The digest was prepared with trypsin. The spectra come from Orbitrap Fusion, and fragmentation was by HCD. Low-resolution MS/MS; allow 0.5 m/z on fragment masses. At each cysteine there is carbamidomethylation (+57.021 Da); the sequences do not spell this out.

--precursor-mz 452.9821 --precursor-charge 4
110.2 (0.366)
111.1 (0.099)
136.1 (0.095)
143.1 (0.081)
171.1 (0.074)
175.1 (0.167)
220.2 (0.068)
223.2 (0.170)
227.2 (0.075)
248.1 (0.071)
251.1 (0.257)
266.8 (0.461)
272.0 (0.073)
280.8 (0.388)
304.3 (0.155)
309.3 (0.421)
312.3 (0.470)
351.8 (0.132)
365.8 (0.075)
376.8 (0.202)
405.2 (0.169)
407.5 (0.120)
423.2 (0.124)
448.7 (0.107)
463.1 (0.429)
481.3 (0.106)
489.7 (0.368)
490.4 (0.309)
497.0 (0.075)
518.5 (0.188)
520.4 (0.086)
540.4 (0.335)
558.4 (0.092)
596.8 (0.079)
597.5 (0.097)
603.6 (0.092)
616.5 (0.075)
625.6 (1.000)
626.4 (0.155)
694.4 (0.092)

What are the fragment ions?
[(175.1, "y1 +R"), (312.3, "y4++ +YRE"), (376.8, "y5++ +E"), (489.7, "y7++ +PE"), (540.4, "y8++ +T"), (596.8, "y9++ +L"), (625.6, "y10++ +G"), (463.1, "y11+++ +H"), (251.1, "b2 +HL"), (423.2, "b4 +AT"), (280.8, "b5++ +H"), (309.3, "b6++ +G"), (365.8, "b7++ +L"), (616.5, "y10-H2O++"), (405.2, "b4-H2O"), (407.5, "b8-H2O++"), (223.2, "a2"), (304.3, "y2 or b3-H2O"), (520.4, "b10-H2O++ or y13+++"), (448.7, "precursor-H2O++++"), (110.2, "Imm-H"), (136.1, "Imm-Y")]

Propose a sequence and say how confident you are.
HLATHGLTPEEYRER [very strong, 99%]

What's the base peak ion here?
m/z 625.6 is labelled y10++, which refers to the last 10 residues (GLTPEEYRER), charge 2+.

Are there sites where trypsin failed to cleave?
1 missed, following R13.

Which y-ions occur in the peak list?
y1, y4, y5, y7, y8, y9, y10 and y11.

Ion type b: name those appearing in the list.
b2, b4, b5, b6 and b7.